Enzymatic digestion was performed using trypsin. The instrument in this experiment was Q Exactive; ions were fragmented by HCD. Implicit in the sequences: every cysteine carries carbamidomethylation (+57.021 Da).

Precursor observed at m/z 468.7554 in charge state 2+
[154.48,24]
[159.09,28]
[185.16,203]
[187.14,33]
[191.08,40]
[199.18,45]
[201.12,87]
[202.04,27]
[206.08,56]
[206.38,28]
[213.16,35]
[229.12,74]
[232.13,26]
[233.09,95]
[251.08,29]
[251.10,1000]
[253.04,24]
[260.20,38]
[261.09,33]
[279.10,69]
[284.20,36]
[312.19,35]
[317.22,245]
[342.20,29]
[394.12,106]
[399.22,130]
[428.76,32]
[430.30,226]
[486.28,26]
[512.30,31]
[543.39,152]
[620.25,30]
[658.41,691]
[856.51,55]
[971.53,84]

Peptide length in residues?
Its length is 8 residues.

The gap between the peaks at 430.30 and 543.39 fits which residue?
The distance between the peaks is 113.09, which fits the residue mass of leucine or isoleucine (L/I), 113.08.

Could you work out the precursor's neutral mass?
Neutral mass = 2 × (m/z − 1.00728) = 935.496 Da.

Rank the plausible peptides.
DYDILGLK
P(correct): 99%
Other contenders: nothing close

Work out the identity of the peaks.
201.12  int DI-CO
229.12  int DI
251.10  a(2)
260.20  y(2)
261.09  b(2)-H2O
279.10  b(2)
284.20  int ILG
317.22  y(3)
342.20  int DIL
394.12  b(3)
399.22  int DILG
430.30  y(4)
543.39  y(5)
658.41  y(6)